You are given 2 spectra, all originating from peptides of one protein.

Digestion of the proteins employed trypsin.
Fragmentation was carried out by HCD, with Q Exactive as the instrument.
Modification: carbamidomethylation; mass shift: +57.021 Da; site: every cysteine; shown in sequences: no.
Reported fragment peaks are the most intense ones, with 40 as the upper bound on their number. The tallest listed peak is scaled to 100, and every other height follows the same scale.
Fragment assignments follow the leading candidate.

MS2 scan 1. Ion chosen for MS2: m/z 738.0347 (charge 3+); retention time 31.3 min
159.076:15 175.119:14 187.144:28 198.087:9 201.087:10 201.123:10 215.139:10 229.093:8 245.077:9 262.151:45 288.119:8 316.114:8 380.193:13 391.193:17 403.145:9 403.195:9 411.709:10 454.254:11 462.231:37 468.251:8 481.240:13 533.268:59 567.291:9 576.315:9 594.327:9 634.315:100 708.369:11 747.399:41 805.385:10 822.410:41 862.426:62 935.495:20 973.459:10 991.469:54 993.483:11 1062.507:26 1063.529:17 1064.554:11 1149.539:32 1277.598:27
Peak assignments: int AS = 159.076, y1 = 175.119, int AE = 201.087, a2 = 215.139, int NN = 229.093, int EN[Deamidated] = 245.077, y2 = 262.151, int SAE = 288.119, int AEN[Deamidated] = 316.114, b3 = 380.193, y3 = 391.193, int SAEN[Deamidated] = 403.145, b7-NH3 2+ = 403.195, b7 2+ = 411.709, y4 = 462.231, b8 2+ = 468.251, b4 = 481.240, y5 = 533.268, b5-H2O = 576.315, b5 = 594.327, y6 = 634.315, b6 = 708.369, y7 = 747.399, b7-NH3 = 805.385, b7 = 822.410, y8 = 862.426, b8 = 935.495, y9-H2O = 973.459, y9 = 991.469, y10 = 1062.507, y11 = 1149.539, y13 = 1277.598
Best candidate: LEHTINNLGASAEN[Deamidated]LTAAESR - very strong, 99%

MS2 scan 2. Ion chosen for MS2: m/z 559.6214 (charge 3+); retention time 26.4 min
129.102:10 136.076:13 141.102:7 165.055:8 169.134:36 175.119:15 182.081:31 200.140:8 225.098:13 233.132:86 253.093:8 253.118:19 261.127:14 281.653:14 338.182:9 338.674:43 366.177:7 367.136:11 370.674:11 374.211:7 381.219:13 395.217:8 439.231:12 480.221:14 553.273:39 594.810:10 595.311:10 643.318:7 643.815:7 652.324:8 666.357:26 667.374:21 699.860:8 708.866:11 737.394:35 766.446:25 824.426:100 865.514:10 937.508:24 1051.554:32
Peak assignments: immonium Y = 136.076, y1 = 175.119, int N[Deamidated]H-CO = 225.098, a2 = 233.132, int N[Deamidated]H = 253.093, b2 = 261.127, y2 = 338.182, int IN[Deamidated]H = 366.177, int N[Deamidated]HN = 367.136, b6 2+ = 370.674, b3 = 374.211, y3 = 439.231, int IN[Deamidated]HN = 480.221, y4 = 553.273, y10 2+ = 594.810, y10 2+ isotope = 595.311, y11-H2O 2+ = 643.318, y11-NH3 2+ = 643.815, y11 2+ = 652.324, y5 = 666.357, y12-H2O 2+ = 699.860, y12 2+ = 708.866, y6 = 737.394, y7 = 824.426, y8 = 937.508, y9 = 1051.554
Best candidate: M[Oxidation]IIN[Deamidated]HNISALNTYR - very strong, 98%

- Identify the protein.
  Flagellin (fla, L7VMT1, Thermoclostridium stercorarium).

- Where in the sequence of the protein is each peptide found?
  MIINHNISALNTYR (1-14), LEHTINNLGASAENLTAAESR (352-372).

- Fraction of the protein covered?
  Sequence coverage is 8% (35 of 414 residues).